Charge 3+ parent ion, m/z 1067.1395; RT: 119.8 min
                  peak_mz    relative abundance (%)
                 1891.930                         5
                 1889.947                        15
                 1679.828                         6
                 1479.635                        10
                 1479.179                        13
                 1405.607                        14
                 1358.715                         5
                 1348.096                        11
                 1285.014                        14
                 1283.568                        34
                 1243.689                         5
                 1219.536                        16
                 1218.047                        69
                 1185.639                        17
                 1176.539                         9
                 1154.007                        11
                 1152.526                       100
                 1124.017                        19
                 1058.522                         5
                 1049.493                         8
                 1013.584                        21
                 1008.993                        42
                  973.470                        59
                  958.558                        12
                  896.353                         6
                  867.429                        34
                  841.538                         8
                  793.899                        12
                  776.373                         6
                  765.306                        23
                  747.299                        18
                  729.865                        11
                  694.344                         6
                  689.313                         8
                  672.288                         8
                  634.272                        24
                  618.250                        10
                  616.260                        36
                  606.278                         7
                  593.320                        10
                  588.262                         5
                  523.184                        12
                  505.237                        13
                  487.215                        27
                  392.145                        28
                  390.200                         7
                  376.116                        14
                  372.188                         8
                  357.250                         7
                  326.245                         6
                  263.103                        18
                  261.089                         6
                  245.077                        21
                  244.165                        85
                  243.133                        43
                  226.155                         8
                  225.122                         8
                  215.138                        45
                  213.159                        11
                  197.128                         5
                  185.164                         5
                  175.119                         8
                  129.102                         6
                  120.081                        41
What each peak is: 120.081 -> imm. F | 175.119 -> y1 | 215.138 -> a2 | 225.122 -> b2-H2O | 243.133 -> b2 | 245.077 -> internal DE | 261.089 -> internal EM | 263.103 -> internal FD | 372.188 -> b3-H2O | 376.116 -> internal DEM | 390.200 -> b3 | 392.145 -> internal FDE | 487.215 -> b4-H2O | 523.184 -> internal FDEM | 593.320 -> y11²⁺ | 606.278 -> a5 | 616.260 -> b5-H2O | 634.272 -> b5 | 694.344 -> y13²⁺ | 729.865 -> y14²⁺ | 747.299 -> b6-H2O | 765.306 -> b6 | 793.899 -> y16²⁺ | 841.538 -> y7 | 867.429 -> y17²⁺ | 896.353 -> b7 | 973.470 -> y19²⁺ | 1008.993 -> y20²⁺ | 1013.584 -> y9 | 1124.017 -> y22²⁺ | 1152.526 -> y23²⁺ | 1185.639 -> y11 | 1218.047 -> y24²⁺ | 1283.568 -> y25²⁺ | 1348.096 -> y26²⁺ | 1405.607 -> y27²⁺
Best hit: ELFDEMMGDDAPDFGAASDGDGDRNLIIGR, probability 99%
Mods: none; Elemental formula: C133H203N37O51S2; Calculated mass: 3198.3870 Da; Intensity explained: 73%; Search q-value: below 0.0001; Neutral mass: 3198.397 Da; Order not shown by the fragments: E1-L2, P12-D13, G15-A16, S18-D19, G20-D21, G22-D23, R24-G29

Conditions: Proteolysis: trypsin. Fragmentation by HCD; spectra measured on Orbitrap Exploris 480.